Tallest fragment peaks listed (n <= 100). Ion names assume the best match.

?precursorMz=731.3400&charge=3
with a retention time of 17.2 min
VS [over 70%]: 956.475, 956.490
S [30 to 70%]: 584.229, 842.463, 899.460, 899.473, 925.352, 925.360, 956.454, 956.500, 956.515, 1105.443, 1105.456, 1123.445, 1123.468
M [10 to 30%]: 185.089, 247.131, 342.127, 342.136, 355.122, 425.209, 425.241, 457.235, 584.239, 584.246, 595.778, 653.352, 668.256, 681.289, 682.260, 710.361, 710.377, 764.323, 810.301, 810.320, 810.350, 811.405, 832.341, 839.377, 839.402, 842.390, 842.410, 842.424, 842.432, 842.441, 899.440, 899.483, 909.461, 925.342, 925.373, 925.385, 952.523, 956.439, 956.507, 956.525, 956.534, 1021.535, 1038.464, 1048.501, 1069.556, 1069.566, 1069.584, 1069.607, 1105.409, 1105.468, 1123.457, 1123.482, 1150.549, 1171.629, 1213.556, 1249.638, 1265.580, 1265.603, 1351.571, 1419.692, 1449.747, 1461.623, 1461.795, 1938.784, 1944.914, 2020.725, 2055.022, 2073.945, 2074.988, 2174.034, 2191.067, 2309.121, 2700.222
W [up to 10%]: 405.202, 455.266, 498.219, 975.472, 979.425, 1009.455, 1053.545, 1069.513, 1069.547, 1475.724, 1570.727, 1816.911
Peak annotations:
247.131  y2 +EV
842.441  y8
899.460  y9 +G
956.475  y10 +G
1069.566  y11 +L
342.127  b3 +DPE
682.260  b6 +PDQ
810.320  b7 +Q
925.352  b8 +D
1123.457  b10 +PT
1249.638  y13-H2O
811.405  y16-NH3^2
1105.443  b10-H2O
185.089  a2
Sequences that fit: {"DPEPDQQDPTLGGPARAAEEV": 0.90}
Modifications: none
Calculated mass: 2191.0029 Da
Mass error: -2.2 ppm
Matched intensity: 19%
Bonds covered: 9 of 20
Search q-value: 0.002
From protein: Signaling threshold-regulating transmembrane adapter 1 (SIT1, Q9Y3P8)
Protein positions: 104-124
Species: Homo sapiens
Measured neutral mass: 2190.998 Da
Stretches of unproven order: D1-E3, P4-Q6, P9-T10, P14-E19, E20-V21

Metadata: The analysed material came from Homo sapiens. Sample details: run type: fraction series; strain: IHW09090; material: HLA-homozygous B lymphoblastoid cells; medium: RPMI with 15% fetal bovine serum and sodium pyruvate; extract: HLA-DQ-bound peptides (SPVL3 antibody affinity eluate); fraction: RP-HPLC fraction 19. Note that the peptides were measured with no protease digestion. Instrument = TripleTOF 5600.